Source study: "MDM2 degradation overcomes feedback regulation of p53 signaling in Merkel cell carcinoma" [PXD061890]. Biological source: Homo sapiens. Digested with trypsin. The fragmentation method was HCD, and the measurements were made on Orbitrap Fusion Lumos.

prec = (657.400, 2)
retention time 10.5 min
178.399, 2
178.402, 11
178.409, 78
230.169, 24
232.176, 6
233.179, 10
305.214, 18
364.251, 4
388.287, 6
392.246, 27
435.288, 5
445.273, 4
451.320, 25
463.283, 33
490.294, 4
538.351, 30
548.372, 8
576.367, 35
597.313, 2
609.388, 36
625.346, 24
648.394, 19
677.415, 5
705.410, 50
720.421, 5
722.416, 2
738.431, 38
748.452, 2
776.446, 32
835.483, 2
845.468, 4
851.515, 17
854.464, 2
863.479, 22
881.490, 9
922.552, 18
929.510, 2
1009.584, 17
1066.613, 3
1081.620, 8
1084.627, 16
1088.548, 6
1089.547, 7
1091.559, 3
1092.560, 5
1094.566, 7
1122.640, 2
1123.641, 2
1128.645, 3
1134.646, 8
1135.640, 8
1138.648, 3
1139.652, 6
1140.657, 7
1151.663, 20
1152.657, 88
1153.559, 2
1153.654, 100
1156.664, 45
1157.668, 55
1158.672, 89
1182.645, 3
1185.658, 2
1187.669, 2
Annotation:
m/z 451.320: y1
m/z 538.351: y2
m/z 609.388: y3
m/z 738.431: y4
m/z 851.515: y5
m/z 922.552: y6
m/z 392.246: b1
m/z 463.283: b2
m/z 576.367: b3
m/z 705.410: b4
m/z 776.446: b5
m/z 863.479: b6
m/z 720.421: y4-H2O
m/z 445.273: b2-H2O
m/z 845.468: b6-H2O
m/z 364.251: a1
m/z 435.288: a2
m/z 548.372: a3
m/z 677.415: a4
m/z 748.452: a5
m/z 835.483: a6
m/z 648.394: p-H2O++
m/z 305.214: cleaved tag
Sequences that fit: {"(+304.21)-SAIEASK(+304.21)": "99%"}
Elemental formula: C45[13C]14H102N10[15N]4O18 | Calculated monoisotopic mass: 1312.7848 Da | Share of listed intensity explained: 39% | Bond coverage: 6 of 6 | Protein: HEAT repeat-containing protein 6 (HEATR6, Q6AI08) | Protein positions: 913-919 | Measured neutral mass: 1312.785 Da | Order not fixed by the main ion series: none